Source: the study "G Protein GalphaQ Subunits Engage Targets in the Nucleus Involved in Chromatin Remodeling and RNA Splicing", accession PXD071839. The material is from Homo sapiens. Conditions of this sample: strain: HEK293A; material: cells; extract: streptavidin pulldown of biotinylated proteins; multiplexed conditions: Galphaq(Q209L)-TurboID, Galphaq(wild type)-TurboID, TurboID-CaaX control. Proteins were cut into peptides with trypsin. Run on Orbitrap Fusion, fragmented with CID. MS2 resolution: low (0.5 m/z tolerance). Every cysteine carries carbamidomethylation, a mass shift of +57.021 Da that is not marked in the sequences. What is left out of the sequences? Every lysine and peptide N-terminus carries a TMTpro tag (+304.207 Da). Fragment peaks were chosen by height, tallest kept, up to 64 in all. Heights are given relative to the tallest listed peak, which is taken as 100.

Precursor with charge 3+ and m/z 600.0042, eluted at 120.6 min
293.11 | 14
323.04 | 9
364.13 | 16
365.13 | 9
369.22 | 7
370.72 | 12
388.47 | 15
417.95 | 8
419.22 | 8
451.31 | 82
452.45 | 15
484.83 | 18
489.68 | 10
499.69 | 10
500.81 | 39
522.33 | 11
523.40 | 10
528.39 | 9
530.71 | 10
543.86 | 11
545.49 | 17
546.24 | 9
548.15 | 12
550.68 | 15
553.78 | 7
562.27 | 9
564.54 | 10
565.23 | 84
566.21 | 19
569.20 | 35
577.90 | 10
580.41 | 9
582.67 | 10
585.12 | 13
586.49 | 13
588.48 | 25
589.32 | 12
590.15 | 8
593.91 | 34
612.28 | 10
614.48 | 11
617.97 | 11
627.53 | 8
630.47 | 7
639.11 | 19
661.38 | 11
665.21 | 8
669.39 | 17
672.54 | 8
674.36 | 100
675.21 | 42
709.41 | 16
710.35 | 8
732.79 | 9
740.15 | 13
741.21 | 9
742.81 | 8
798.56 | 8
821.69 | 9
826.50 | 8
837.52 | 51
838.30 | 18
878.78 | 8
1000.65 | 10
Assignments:
451.31  y1+ +K
669.39  y3+ +AF
798.56  y4+ +E
545.49  y6++ +QY
709.41  b3+ +QYI
837.52  b4+ +Q
419.22  b4++
1000.65  b5+ +Y
500.81  b5++
565.23  b6++ +E
674.36  b8++ +AF
580.41  y2-H2O+
593.91  prec-H2O+++
452.45  y1+ 13C
710.35  b3+ 13C
Best candidate: QYIQYEAFK (0.98)
Mods: only the fixed ones | Calculated monoisotopic mass: 1796.9958 Da | Matched intensity: 45% | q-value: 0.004